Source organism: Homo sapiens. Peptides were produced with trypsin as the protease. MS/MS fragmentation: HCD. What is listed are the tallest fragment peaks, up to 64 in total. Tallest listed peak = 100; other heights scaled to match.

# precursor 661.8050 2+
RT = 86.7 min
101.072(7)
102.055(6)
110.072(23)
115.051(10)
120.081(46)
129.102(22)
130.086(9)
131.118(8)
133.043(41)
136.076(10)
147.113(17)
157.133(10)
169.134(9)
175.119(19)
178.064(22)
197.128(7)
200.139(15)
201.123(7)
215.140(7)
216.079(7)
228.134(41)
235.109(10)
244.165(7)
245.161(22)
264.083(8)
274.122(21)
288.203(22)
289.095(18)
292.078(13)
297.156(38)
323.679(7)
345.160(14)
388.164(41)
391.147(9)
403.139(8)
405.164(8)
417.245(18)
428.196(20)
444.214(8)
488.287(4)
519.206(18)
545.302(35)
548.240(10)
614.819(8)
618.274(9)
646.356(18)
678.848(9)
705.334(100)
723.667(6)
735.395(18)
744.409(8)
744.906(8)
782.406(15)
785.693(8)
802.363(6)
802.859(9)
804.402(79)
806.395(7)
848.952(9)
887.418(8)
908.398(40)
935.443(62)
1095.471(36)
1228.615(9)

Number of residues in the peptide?
The peptide has 11 residues.

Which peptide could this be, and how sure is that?
  (carb)-ALC(cam)MVC(cam)GAEIR	confident

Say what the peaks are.
y6 = 705.334, y7 = 804.402, y8 = 935.443, b2 = 228.134, Imm-C(cam) = 133.043, b3 = 388.164, y9 = 1095.471, y5 = 545.302, y2 = 288.203, internal LC(cam) = 274.122, y1 = 175.119, b4 = 519.206, internal C(cam)GA = 289.095, y3 = 417.245, a2 = 200.139, internal C(cam)M = 292.078, b1 = 115.051, y9(2+) = 548.240, b5 = 618.274, internal C(cam)MV = 391.147, internal C(cam)M-CO = 264.083, internal LC(cam)M = 405.164, Imm-E = 102.055, y4 = 488.287

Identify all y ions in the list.
y1, y2, y3, y4, y5, y6, y7, y8 and y9.

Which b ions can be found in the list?
b1, b2, b3, b4 and b5.

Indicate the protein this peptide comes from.
Spindlin interactor and repressor of chromatin-binding protein (SPINDOC, Q9BUA3), residues 89 to 99.